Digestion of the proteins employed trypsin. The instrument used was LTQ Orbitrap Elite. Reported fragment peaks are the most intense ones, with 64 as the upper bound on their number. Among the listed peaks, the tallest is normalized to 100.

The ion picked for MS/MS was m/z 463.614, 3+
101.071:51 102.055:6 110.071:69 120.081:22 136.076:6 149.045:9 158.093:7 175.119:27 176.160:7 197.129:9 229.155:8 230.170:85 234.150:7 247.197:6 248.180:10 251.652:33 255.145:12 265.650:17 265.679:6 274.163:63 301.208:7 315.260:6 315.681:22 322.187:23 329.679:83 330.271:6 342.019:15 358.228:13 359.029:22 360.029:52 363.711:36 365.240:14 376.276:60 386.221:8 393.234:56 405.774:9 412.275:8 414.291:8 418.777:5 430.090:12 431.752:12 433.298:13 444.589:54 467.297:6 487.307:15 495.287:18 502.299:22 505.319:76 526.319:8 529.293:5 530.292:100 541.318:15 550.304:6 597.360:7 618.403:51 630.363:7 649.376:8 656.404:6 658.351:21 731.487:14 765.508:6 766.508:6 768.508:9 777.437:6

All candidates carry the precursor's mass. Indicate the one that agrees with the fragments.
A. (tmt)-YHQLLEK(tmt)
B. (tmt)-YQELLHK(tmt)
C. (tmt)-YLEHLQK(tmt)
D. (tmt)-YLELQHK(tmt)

A
Matched b and y ions: 10 for A, 2 for B, 2 for C and 2 for D.

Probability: 98%
Peak assignments: 530.29 b2 | 230.17 whole tag | 329.68 b3^2 | 505.32 y2 | 110.07 Imm-H | 376.28 y1 | 393.23 b1 | 618.40 y3 | 101.07 Imm-Q | 502.30 a2 | 658.35 b3 | 265.65 b2^2 | 487.31 y2-H2O | 365.24 a1 | 731.49 y4 | 386.22 b4^2 | 630.36 a3 | 136.08 Imm-Y | 102.06 Imm-E